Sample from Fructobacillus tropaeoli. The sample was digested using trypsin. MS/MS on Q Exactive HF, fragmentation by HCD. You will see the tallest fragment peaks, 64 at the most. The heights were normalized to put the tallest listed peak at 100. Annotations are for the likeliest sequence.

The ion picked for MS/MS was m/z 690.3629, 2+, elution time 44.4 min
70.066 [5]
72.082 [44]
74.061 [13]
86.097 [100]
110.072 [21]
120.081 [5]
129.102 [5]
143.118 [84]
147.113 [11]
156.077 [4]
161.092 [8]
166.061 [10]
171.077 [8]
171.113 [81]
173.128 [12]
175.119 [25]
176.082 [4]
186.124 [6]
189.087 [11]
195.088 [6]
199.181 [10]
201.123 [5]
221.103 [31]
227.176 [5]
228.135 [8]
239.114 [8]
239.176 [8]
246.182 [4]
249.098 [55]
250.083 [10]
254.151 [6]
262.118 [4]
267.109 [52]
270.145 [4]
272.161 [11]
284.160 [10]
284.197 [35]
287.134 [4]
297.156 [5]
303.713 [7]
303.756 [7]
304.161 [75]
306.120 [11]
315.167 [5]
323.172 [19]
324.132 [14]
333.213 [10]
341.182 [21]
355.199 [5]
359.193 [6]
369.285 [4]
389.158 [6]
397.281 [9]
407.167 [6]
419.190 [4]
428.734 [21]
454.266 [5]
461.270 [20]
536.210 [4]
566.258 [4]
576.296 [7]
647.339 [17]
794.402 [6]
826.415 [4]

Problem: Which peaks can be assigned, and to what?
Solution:
mz,ion
147.113,y1
246.182,y2
333.213,y3
461.270,y5
576.296,y6
647.339,y7
794.402,y8
171.113,b2
272.161,b3
359.193,b4
129.102,y1-H2O
315.167,y7-H2O 2+
254.151,b3-H2O
341.182,b4-H2O
454.266,b5-H2O
143.118,a2
161.092,int TS-CO
171.077,int TS-H2O
173.128,int VT-CO
189.087,int TS
201.123,int VT
228.135,int IN
262.118,int NF
72.082,imm(V)
74.061,imm(T)
86.097,imm(L/I)
120.081,imm(F)

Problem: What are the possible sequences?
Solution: AVTSINFAN[+0.9840]GASVK, very strong

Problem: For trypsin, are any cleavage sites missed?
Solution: Missed sites: 0.

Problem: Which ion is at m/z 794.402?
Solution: The m/z 794.402 peak is y8, meaning the last 8 residues (FANGASVK), charge 1+.

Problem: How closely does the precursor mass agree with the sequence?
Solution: A theoretical m/z of 690.3619 puts the error at +1.5 ppm.